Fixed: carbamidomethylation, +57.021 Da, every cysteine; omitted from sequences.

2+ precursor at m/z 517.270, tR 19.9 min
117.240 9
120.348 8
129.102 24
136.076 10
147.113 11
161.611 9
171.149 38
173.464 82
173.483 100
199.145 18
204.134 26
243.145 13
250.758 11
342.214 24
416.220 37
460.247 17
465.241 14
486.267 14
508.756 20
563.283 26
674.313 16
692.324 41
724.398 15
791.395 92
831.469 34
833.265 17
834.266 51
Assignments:
y1 +K	147.11
y2 +G	204.13
y5 +FPD	563.28
y6 +E	692.32
y7 +V	791.40
y8++ +K	460.25
b2 +NK	243.15
b3 +V	342.21
y1-H2O	129.10
y6-H2O	674.31
parent-NH3++	508.76
Peptide matches:
1) NKVEFPDGK	near certain
Molecular formula: C46H72N12O15 | Calculated monoisotopic mass: 1032.5240 Da | Matched intensity: 40% | Bonds covered: 6 of 8 | Protein: Thioredoxin peroxidase (pmp20, B6K3I1) | Residues: 20-28 | Species: Schizosaccharomyces japonicus | Measured neutral mass: 1032.525 Da | Peptide ends: one end was not made by the enzyme

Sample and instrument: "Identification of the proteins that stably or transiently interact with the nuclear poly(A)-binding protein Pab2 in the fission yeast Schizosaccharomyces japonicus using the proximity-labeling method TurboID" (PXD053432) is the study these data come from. Taxon: Schizosaccharomyces japonicus. Sample details: material: vegetative cells; genotype: parental strain (untagged); treatment: no bait (parental control); extract: streptavidin enrichment of biotinylated proteins. Proteins were proteolysed with trypsin. The mass spectrometer used was Orbitrap Fusion, with HCD as the fragmentation method.